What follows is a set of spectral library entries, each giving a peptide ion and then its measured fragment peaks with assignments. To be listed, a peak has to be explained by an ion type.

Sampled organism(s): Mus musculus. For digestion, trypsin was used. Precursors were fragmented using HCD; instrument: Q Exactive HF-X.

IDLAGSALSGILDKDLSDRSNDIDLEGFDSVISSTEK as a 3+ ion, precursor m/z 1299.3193
-----
  342.201 : 418 <b(3)>
  464.234 : 252 <y(4)>
  539.285 : 222 <b(6)-H2O>
  551.264 : 732 <y(5)>
  610.317 : 407 <b(7)-H2O>
  628.328 : 516 <b(7)>
  664.345 : 393 <y(6)>
  741.406 : 343 <b(8)>
  850.451 : 702 <y(8)>
  1056.496 : 403 <y(19)++>
  1129.074 : 579 <b(22)++>
  1169.572 : 512 <y(11)>
  1185.580 : 603 <y(34)+++>
  1214.058 : 264 <y(22)++>
  1214.563 : 479 <y(22)++ M+1>
  1243.114 : 487 <b(24)++>
  1261.621 : 290 <y(36)+++>
  1271.586 : 284 <y(23)++>
  1293.299 : 726 <prec-H2O+++>
  1335.647 : 590 <y(24)++>
  1393.663 : 309 <y(13)-H2O>
  1411.692 : 787 <y(13)>
  1449.698 : 350 <y(26)++>
  1523.748 : 303 <b(29)++>
  1526.714 : 258 <y(14)>
  1534.731 : 678 <y(28)++>
  1567.260 : 220 <b(30)++>
  1569.749 : 222 <y(29)-NH3++>
  1578.248 : 1000 <y(29)++>
  1626.301 : 213 <y(30)-NH3++>
  1634.783 : 641 <y(30)++>
  1639.802 : 518 <y(15)>
  1670.292 : 414 <y(31)++>
  1713.805 : 252 <y(32)++>
  1733.328 : 236 <y(33)-H2O++>
  1742.332 : 654 <y(33)++>
  1777.830 : 249 <y(34)++>
-----
Confidence: very strong

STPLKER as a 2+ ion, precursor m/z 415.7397
-----
  70.066 : 139 <Imm-P>
  84.081 : 60 <Imm-K-NH3>
  86.097 : 36 <Imm-L/I>
  157.108 : 31 <y(1)-H2O>
  161.092 : 273 <a(2)>
  175.119 : 91 <y(1)>
  183.149 : 112 <internal-PL-CO>
  189.087 : 208 <b(2)>
  211.144 : 46 <internal-PL>
  304.161 : 35 <y(2)>
  313.185 : 18 <y(5)-NH3++>
  321.700 : 1000 <y(5)++>
  372.224 : 50 <y(6)++>
  432.258 : 117 <y(3)>
  545.343 : 83 <y(4)>
  642.397 : 210 <y(5)>
-----
Confidence: very strong

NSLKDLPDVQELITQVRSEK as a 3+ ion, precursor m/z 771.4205
-----
  173.128 : 110 <internal-SL-CO>
  174.088 : 95 <a(2)>
  187.144 : 84 <internal-IT-CO>
  200.140 : 85 <internal-VQ-CO>
  201.123 : 91 <internal-SL>
  202.082 : 143 <b(2)>
  213.087 : 109 <internal-PD>
  215.139 : 113 <internal-IT>
  228.134 : 82 <internal-VQ>
  258.109 : 148 <internal-QE>
  297.155 : 84 <b(3)-H2O>
  315.167 : 154 <b(3)>
  363.187 : 95 <y(3)>
  480.776 : 124 <y(8)++>
  491.762 : 108 <b(9)++>
  519.284 : 98 <y(4)>
  541.265 : 82 <b(5)-NH3>
  547.286 : 81 <b(10)-NH3++>
  555.792 : 184 <b(10)++>
  558.282 : 123 <b(5)>
  618.359 : 170 <y(5)>
  620.316 : 192 <b(11)++>
  671.368 : 545 <b(6)>
  746.422 : 173 <y(6)>
  765.745 : 176 <prec-NH3+++>
  821.449 : 361 <y(14)++>
  847.462 : 1000 <y(7)>
  866.410 : 92 <b(8)-NH3>
  877.982 : 89 <y(15)++>
  878.476 : 106 <y(15)++ M+1>
  883.453 : 445 <b(8)>
  935.500 : 230 <y(16)++>
  960.547 : 635 <y(8)>
  982.524 : 345 <b(9)>
  999.560 : 317 <y(17)++>
  1056.079 : 81 <y(18)++>
  1073.634 : 304 <y(9)>
  1202.671 : 295 <y(10)>
  1239.610 : 145 <b(11)>
  1330.724 : 87 <y(11)>
  1352.688 : 79 <b(12)>
-----
Confidence: very strong

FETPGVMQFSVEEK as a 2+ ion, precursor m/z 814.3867
-----
  120.081 : 643 <Imm-F>
  129.102 : 382 <y(1)-H2O>
  130.086 : 116 <y(1)-NH3>
  147.113 : 180 <y(1)>
  155.081 : 257 <internal-PG>
  249.123 : 613 <a(2)>
  254.149 : 249 <internal-PGV>
  256.128 : 104 <internal-TPG>
  258.143 : 163 <y(2)-H2O>
  276.155 : 185 <y(2)>
  277.118 : 1000 <b(2)>
  378.164 : 182 <b(3)>
  387.188 : 133 <y(3)-H2O>
  405.200 : 136 <y(3)>
  504.261 : 95 <y(4)>
  591.297 : 255 <y(5)>
  617.297 : 101 <y(11)-NH3++>
  625.807 : 853 <y(11)++>
  660.311 : 78 <internal-PGVMQF>
  667.326 : 143 <y(12)-H2O++>
  676.328 : 232 <y(12)++>
  738.368 : 303 <y(6)>
  849.402 : 124 <y(7)-NH3>
  866.428 : 223 <y(7)>
  997.462 : 518 <y(8)>
  1096.546 : 139 <y(9)>
  1153.553 : 329 <y(10)>
  1250.606 : 762 <y(11)>
  1351.639 : 113 <y(12)>
-----
Confidence: very strong